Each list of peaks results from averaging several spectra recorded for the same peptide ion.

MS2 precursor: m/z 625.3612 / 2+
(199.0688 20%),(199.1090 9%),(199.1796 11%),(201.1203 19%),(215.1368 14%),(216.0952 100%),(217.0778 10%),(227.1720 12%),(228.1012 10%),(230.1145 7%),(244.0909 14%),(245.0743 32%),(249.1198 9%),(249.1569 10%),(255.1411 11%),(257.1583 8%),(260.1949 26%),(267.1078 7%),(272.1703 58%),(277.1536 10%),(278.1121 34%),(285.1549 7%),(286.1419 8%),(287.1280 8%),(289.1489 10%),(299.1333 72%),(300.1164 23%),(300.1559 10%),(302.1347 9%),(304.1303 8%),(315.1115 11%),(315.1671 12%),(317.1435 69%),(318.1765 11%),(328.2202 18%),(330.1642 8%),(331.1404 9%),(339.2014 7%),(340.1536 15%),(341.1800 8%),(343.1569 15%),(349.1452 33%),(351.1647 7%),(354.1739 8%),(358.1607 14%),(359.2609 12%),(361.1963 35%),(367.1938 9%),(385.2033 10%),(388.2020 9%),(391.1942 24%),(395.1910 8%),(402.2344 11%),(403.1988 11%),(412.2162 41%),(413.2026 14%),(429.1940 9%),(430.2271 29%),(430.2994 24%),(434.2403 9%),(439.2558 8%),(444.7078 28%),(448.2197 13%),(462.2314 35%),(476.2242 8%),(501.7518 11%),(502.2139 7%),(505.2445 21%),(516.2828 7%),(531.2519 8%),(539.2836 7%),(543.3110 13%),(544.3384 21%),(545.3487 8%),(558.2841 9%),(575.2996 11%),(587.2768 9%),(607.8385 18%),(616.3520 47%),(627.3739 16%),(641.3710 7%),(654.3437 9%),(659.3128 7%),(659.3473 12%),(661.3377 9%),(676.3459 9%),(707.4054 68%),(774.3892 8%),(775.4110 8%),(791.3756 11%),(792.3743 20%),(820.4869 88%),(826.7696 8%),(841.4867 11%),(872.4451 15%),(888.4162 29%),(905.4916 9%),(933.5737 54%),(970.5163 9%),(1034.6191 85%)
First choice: SQTIIYNAVLK (99%)
Calculated mass: 1248.7078 Da | Matched intensity: 57% | Residues whose order the peaks leave open: S1-Q2, L10-K11
Annotation: b2-NH3 199.0688, int. II-CO 199.1796, int. TI 215.1368, b2 216.0952, int. II 227.1720, int. QT 230.1145, int. IY-CO 249.1569, y2 260.1949, int. IY 277.1536, int. YN 278.1121, int. NAV 285.1549, a3 289.1489, b3-H2O 299.1333, b3-NH3 300.1164, b3 317.1435, int. TII 328.2202, int. YNA 349.1452, y3 359.2609, int. IYN 391.1942, y7-NH3 2+ 402.2344, b4-H2O 412.2162, b4-NH3 413.2026, b4 430.2271, y4 430.2994, int. YNAV 448.2197, int. IYNA 462.2314, b5 543.3110, y5 544.3384, y5 isotope 545.3487, precursor-H2O 2+ 616.3520, y6 707.4054, y7 820.4869, y8 933.5737, y9 1034.6191

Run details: Source organism: Zea mays. Peptides were fragmented with CID.